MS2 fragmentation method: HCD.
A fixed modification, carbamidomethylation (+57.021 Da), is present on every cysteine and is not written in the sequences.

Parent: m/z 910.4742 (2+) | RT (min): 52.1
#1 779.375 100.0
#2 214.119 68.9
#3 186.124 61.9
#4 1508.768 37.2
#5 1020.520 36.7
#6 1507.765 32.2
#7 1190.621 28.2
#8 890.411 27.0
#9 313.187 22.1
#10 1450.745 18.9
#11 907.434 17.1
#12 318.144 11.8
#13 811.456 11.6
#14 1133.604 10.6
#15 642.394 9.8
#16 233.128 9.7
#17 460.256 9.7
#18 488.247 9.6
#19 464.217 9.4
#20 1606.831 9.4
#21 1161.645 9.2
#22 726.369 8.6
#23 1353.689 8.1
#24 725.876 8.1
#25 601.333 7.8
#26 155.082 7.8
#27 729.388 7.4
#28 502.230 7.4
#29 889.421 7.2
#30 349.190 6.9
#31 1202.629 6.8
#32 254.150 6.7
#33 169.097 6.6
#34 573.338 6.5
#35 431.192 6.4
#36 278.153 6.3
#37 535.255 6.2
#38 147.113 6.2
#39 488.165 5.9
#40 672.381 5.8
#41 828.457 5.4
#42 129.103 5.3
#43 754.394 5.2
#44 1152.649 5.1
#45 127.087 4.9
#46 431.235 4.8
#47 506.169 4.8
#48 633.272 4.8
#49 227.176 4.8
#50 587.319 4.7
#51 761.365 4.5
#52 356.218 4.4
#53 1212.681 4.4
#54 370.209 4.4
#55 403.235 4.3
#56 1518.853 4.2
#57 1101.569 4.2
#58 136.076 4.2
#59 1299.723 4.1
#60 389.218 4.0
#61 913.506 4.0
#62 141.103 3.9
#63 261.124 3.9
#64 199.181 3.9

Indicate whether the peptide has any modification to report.
None to report.

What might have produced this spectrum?
* NVVGPYGLLQPFADAMK: 99%

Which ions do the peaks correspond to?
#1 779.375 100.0 [y7]
#2 214.119 68.9 [b2]
#3 186.124 61.9 [a2]
#4 1508.768 37.2 [y14 isotope]
#5 1020.520 36.7 [y9]
#6 1507.765 32.2 [y14]
#7 1190.621 28.2 [y11]
#8 890.411 27.0 [y8-NH3]
#9 313.187 22.1 [b3]
#10 1450.745 18.9 [y13]
#11 907.434 17.1 [y8]
#12 318.144 11.8 [internal GPY]
#13 811.456 11.6 [?]
#14 1133.604 10.6 [y10]
#15 642.394 9.8 [?]
#16 233.128 9.7 [?]
#17 460.256 9.7 [?]
#18 488.247 9.6 [?]
#19 464.217 9.4 [y4]
#20 1606.831 9.4 [y15]
#21 1161.645 9.2 [?]
#22 726.369 8.6 [?]
#23 1353.689 8.1 [y12]
#24 725.876 8.1 [y13++]
#25 601.333 7.8 [?]
#26 155.082 7.8 [internal GP]
#27 729.388 7.4 [?]
#28 502.230 7.4 [internal PFADA]
#29 889.421 7.2 [y8-H2O]
#30 349.190 6.9 [y3]
#31 1202.629 6.8 [?]
#32 254.150 6.7 [internal VGP]
#33 169.097 6.6 [?]
#34 573.338 6.5 [?]
#35 431.192 6.4 [internal PFAD]
#36 278.153 6.3 [y2]
#37 535.255 6.2 [y5]
#38 147.113 6.2 [y1]
#39 488.165 5.9 [?]
#40 672.381 5.8 [?]
#41 828.457 5.4 [?]
#42 129.103 5.3 [y1-H2O]
#43 754.394 5.2 [?]
#44 1152.649 5.1 [?]
#45 127.087 4.9 [internal GP-CO]
#46 431.235 4.8 [?]
#47 506.169 4.8 [?]
#48 633.272 4.8 [internal PFADAM]
#49 227.176 4.8 [internal LL]
#50 587.319 4.7 [?]
#51 761.365 4.5 [y7-H2O]
#52 356.218 4.4 [?]
#53 1212.681 4.4 [?]
#54 370.209 4.4 [b4]
#55 403.235 4.3 [?]
#56 1518.853 4.2 [?]
#57 1101.569 4.2 [?]
#58 136.076 4.2 [immonium Y]
#59 1299.723 4.1 [?]
#60 389.218 4.0 [?]
#61 913.506 4.0 [b9]
#62 141.103 3.9 [?]
#63 261.124 3.9 [y2-NH3]
#64 199.181 3.9 [internal LL-CO]

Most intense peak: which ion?
Ion y7 is the peak at m/z 779.375: the last 7 residues (PFADAMK), charge 1+.

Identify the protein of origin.
NADH-ubiquinone oxidoreductase chain 1 (MT-ND1, P03886), residues 38 to 54.